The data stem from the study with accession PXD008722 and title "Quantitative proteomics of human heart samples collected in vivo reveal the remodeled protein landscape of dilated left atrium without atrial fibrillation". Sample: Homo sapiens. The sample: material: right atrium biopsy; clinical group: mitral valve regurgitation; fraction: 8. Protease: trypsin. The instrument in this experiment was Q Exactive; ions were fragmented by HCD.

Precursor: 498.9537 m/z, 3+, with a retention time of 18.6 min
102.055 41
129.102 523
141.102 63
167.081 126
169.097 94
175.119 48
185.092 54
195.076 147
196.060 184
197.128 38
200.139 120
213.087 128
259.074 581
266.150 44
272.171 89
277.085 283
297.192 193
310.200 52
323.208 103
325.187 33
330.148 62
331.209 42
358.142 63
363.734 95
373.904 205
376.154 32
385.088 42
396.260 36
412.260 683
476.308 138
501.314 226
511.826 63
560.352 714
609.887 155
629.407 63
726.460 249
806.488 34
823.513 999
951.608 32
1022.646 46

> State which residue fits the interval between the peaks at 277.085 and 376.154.
Delta = 99.069; match: valine (V) (residue mass 99.068).

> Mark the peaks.
175.12: y1; 331.21: y3; 501.31: y5; 629.41: y6; 726.46: y7; 363.73: y7(2+); 823.51: y8; 412.26: y8(2+); 951.61: y9; 476.31: y9(2+); 1022.65: y10; 511.83: y10(2+); 560.35: y11(2+); 373.90: y11(3+); 609.89: y12(2+); 277.09: b2; 376.15: b3; 806.49: y8-17; 213.09: b2-64; 259.07: b2-18; 358.14: b3-18; 102.06: a1; 141.10: int(PA-28); 169.10: int(PA); 197.13: int(VP); 200.14: int(AK); 297.19: int(PAK); 323.21: int(KPP); 396.26: int(VPAK)

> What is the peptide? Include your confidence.
EM[+15.9949]VPAKPPKGLVGR, probability 99%